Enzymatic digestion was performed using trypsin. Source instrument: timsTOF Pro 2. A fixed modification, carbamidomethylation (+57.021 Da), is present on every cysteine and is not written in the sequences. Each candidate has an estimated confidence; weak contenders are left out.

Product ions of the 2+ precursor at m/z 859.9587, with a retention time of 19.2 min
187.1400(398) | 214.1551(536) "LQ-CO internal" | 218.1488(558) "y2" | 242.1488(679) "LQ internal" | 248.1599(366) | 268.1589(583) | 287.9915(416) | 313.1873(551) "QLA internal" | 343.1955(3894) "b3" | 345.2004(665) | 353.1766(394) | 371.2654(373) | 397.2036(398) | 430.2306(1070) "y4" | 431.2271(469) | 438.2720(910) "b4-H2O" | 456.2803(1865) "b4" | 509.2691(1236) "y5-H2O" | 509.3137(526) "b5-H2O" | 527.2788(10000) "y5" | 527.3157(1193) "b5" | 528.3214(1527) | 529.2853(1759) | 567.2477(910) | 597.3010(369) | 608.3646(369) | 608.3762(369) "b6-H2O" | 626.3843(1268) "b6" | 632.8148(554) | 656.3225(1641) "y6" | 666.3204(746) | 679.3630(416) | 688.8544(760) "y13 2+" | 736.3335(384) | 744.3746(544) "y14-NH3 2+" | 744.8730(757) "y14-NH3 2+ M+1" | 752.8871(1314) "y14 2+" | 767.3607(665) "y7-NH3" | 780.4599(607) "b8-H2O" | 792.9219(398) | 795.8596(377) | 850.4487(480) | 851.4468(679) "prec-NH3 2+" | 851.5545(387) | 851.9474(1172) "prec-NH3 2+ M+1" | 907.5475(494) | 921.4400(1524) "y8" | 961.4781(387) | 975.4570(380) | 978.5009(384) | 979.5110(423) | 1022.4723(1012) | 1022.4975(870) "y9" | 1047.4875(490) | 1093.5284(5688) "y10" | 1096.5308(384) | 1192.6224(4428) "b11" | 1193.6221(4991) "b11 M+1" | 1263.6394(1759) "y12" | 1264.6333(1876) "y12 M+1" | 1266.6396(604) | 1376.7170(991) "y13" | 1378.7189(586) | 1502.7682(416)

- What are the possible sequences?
  * TLQLAVATHQEPPDAK - 99%